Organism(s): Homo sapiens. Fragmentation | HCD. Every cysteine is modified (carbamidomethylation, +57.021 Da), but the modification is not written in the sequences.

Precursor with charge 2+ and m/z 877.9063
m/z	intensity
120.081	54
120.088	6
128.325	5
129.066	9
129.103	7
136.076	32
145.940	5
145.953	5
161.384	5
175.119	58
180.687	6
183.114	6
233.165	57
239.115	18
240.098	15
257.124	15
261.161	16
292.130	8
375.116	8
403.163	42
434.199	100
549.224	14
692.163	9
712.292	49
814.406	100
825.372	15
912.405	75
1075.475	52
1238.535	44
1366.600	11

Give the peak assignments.
120.081 imm. F; 136.076 imm. Y; 175.119 y1; 233.165 a2; 257.124 internal QQ; 261.161 b2; 292.130 internal QY; 375.116 internal DSGD; 434.199 y4; 549.224 y5; 712.292 y6; 825.372 y7; 912.405 y8; 1075.475 y9; 1238.535 y10; 1366.600 y11

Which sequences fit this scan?
FLQQYYSIYDSGDR
Match probability: 0.99

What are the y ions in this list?
y1, y4, y5, y6, y7, y8, y9, y10 and y11.

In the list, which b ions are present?
b2.

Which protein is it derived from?
Nuclear RNA export factor 2 (NXF2, Q9GZY0), residues 395 to 408.

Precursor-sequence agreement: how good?
By calculation the m/z is 877.9047, which means an error of +1.9 ppm.